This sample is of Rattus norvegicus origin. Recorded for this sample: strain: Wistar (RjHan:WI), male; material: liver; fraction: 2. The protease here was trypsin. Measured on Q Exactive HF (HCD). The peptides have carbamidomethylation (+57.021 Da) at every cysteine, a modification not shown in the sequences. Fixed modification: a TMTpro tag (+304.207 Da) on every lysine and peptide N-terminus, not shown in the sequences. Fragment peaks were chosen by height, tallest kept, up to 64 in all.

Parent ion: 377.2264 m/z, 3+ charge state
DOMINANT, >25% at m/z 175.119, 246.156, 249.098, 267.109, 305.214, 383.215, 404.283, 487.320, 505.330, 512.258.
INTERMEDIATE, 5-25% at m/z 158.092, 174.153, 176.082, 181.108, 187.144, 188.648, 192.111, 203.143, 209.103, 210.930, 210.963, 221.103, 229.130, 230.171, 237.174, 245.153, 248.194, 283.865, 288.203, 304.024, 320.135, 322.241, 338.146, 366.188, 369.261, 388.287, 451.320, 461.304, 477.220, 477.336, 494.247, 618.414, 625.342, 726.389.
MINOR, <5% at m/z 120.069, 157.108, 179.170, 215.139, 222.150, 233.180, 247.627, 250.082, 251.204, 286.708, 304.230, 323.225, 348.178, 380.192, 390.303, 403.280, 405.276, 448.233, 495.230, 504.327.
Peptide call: VTIEHAR
Match probability: 0.99
Modifications: only the fixed ones
Monoisotopic mass: 1128.6576 Da
Mass error: -0.2 ppm
Share of listed intensity explained: 73%
Fragment assignments: 157.108: y1-H2O; 158.092: y1-NH3; 175.119: y1; 181.108: internal HA-CO; 187.144: internal TI-CO; 192.111: y3²⁺; 209.103: internal HA; 215.139: internal TI; 229.130: y2-NH3; 246.156: y2; 247.627: y4-H2O²⁺; 249.098: internal EH-H2O; 267.109: internal EH; 305.214: intact tag; 320.135: internal EHA-H2O; 338.146: internal EHA; 366.188: y3-NH3; 380.192: internal IEH; 383.215: y3; 404.283: b1; 477.336: a2; 487.320: b2-H2O; 494.247: y4-H2O; 495.230: y4-NH3; 505.330: b2; 512.258: y4; 618.414: b3; 625.342: y5; 726.389: y6